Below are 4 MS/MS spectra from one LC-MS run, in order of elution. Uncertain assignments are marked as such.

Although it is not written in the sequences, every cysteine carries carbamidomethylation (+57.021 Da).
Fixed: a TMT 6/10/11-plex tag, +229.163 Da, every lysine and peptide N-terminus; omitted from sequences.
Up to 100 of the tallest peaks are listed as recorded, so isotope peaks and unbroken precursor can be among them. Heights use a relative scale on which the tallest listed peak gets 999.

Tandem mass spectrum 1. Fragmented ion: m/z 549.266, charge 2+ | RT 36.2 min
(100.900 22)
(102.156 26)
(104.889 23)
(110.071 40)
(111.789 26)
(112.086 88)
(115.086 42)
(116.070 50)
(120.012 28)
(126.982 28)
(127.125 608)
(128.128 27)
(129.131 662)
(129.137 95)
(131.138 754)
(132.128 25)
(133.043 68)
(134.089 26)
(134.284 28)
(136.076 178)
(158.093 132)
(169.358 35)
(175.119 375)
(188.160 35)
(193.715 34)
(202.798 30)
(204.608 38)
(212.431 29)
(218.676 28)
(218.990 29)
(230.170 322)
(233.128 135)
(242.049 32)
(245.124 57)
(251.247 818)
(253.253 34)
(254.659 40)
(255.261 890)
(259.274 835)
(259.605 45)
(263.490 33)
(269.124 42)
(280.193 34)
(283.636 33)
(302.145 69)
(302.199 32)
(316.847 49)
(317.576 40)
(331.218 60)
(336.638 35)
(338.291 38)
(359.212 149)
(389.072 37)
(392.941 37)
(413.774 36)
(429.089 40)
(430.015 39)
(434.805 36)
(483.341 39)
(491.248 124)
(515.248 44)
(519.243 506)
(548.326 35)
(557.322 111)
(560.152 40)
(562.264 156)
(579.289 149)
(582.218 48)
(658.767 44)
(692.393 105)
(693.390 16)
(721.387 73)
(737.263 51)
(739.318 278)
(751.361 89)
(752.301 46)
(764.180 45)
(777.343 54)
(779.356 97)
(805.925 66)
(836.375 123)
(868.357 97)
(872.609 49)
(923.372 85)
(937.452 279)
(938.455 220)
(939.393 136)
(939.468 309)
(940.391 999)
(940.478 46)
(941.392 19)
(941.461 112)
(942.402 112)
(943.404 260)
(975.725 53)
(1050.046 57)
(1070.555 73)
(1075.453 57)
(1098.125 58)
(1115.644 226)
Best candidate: ECPYGSR
Assignment confidence: 0.60
Lower-ranked matches: -
Precursor neutral mass: 1096.517 Da
Explained peaks:
imm R-NH3: 112.086
reporter: 127.125
reporter: 128.128
reporter: 129.131
reporter: 129.137
reporter: 131.138
imm C(cam): 133.043
imm Y: 136.076
y1-NH3: 158.093
y1: 175.119
whole tag: 230.170
y2-NH3: 245.124
y3-NH3: 302.145
a1: 331.218
b1: 359.212
a2: 491.248
b2: 519.243
y5-NH3: 562.264
y5: 579.289
y6: 739.318
a4: 751.361
b4: 779.356
b5: 836.375

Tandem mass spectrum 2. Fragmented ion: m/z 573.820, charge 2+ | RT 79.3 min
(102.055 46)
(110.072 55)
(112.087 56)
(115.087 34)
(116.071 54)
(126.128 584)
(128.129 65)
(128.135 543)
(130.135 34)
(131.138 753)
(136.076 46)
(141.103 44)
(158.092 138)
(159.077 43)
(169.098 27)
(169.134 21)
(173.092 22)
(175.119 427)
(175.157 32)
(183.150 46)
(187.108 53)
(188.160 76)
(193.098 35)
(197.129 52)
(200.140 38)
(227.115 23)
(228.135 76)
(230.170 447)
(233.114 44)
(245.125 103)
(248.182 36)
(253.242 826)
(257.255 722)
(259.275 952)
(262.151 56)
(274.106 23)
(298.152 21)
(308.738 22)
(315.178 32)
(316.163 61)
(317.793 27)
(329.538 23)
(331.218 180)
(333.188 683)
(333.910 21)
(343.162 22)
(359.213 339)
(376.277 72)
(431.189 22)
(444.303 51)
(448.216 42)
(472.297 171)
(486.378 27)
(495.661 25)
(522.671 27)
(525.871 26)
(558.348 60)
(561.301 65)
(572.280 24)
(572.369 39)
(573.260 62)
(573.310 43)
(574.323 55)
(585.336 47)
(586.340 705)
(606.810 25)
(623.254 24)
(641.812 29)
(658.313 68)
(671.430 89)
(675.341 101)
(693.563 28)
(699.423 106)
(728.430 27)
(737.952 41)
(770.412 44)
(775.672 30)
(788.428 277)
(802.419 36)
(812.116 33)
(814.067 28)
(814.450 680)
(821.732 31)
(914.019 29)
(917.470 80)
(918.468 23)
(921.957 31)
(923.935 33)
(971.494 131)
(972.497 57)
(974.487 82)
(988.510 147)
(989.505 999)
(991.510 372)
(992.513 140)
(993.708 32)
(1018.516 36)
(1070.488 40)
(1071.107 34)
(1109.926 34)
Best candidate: ELNIDASR
Assignment confidence: 0.98
Lower-ranked matches: -
Calculated monoisotopic mass: 1145.6243 Da; Matched intensity: 52%; Precursor neutral mass: 1145.625 Da
Explained peaks:
imm E: 102.055
imm R-NH3: 112.087
reporter: 126.128
reporter: 128.129
reporter: 128.135
reporter: 130.135
reporter: 131.138
y1-NH3: 158.092
y1: 175.119
whole tag: 230.170
y2-NH3: 245.125
y2: 262.151
internal DAS: 274.106
y3-H2O: 315.178
y3-NH3: 316.163
a1: 331.218
y3: 333.188
internal NID: 343.162
b1: 359.213
y4-NH3: 431.189
a2: 444.303
y4: 448.216
b2: 472.297
a3: 558.348
y5: 561.301
b3: 586.340
y6-NH3: 658.313
a4: 671.430
y6: 675.341
b4: 699.423
y7-H2O: 770.412
y7: 788.428
b5: 814.450

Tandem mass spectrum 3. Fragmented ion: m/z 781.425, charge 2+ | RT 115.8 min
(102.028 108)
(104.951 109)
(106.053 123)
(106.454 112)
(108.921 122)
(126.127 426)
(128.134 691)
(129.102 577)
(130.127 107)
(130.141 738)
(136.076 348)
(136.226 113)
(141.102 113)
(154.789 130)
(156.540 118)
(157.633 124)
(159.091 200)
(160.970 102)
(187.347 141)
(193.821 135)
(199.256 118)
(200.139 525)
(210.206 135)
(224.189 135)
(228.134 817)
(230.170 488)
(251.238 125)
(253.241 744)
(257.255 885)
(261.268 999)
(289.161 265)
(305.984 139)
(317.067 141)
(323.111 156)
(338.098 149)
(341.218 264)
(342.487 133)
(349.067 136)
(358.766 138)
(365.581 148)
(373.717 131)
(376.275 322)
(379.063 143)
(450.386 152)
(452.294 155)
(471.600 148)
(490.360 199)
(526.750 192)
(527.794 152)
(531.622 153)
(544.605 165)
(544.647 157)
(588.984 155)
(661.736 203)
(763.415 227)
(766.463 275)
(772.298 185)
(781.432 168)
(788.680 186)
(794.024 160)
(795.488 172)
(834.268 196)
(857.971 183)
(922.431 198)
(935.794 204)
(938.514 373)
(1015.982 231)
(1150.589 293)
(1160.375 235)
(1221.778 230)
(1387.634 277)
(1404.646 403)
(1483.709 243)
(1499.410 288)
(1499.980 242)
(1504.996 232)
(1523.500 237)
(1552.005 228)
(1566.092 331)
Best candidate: no confident match
Precursor neutral mass: 1560.835 Da

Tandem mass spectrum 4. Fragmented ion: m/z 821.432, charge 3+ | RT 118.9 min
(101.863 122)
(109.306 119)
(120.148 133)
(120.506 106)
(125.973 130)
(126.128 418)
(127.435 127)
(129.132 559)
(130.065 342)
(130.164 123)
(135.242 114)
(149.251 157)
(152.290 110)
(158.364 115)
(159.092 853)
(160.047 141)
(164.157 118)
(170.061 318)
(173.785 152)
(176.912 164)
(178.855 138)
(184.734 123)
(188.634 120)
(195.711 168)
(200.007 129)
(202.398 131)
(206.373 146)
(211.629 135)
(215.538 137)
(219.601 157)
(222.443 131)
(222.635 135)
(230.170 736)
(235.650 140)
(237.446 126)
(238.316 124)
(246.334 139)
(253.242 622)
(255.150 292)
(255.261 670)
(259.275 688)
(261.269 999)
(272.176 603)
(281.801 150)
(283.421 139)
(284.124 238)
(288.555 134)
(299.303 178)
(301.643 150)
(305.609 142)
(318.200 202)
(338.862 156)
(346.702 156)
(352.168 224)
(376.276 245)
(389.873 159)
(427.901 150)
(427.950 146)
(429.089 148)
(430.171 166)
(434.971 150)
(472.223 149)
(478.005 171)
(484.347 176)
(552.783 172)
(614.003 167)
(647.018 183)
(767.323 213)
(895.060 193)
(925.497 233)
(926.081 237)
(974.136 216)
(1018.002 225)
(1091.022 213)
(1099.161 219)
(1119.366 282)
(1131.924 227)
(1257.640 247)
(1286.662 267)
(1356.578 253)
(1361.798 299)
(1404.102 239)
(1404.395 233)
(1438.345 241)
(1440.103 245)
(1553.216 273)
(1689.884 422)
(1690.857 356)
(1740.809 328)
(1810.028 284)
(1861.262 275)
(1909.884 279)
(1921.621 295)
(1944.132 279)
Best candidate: not identified
Precursor neutral mass: 2461.274 Da

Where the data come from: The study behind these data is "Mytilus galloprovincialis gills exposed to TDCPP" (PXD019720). This sample is of Mytilus galloprovincialis origin. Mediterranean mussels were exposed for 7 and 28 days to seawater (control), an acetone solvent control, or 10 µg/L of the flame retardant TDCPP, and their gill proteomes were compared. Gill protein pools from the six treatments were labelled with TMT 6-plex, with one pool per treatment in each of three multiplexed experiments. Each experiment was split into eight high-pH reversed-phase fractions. Experimental condition: run type: fraction series; material: gills; mixed conditions: control, solvent control (acetone) and TDCPP 10 µg/L at 7 and 28 days; extract: high pH reversed-phase peptide fraction; fraction: fraction 2. The sample was digested using trypsin. Tandem mass spectra were obtained on LTQ Orbitrap Elite.